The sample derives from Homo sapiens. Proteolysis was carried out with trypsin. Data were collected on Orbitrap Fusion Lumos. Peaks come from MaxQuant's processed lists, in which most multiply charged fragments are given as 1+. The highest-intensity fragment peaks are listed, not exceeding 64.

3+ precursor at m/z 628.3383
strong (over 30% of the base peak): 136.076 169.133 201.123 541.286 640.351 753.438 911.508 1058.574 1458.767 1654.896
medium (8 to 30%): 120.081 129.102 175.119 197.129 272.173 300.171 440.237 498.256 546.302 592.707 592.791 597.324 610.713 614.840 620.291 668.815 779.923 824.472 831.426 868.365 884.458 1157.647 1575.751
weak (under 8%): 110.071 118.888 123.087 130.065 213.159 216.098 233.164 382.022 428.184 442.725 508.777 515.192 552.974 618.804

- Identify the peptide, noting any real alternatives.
  DLPVTEAVFSALVTGHAR, 0.99

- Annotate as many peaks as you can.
  1058.574: y10 | 1458.767: y14 | 201.123: a2 | 640.351: y6 | 1654.896: y16 | 541.286: y5 | 753.438: y7 | 911.508: y9 | 169.133: internal-PV-CO | 175.119: y1 | 120.081: immonium F | 1157.647: y11 | 440.237: y4 | 597.324: internal-PVTEAV | 824.472: y8 | 197.129: internal-PV | 498.256: internal-PVTEA | 614.840: y12++ | 213.159: internal-LV | 110.071: immonium H

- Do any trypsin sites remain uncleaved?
  Missed sites: 0.

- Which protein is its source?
  Leucine-rich PPR motif-containing protein, mitochondrial (LRPPRC, P42704), residues 227 to 244.

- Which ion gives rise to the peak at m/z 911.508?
  The peak at m/z 911.508 is y9: the last 9 residues (SALVTGHAR), charge 1+.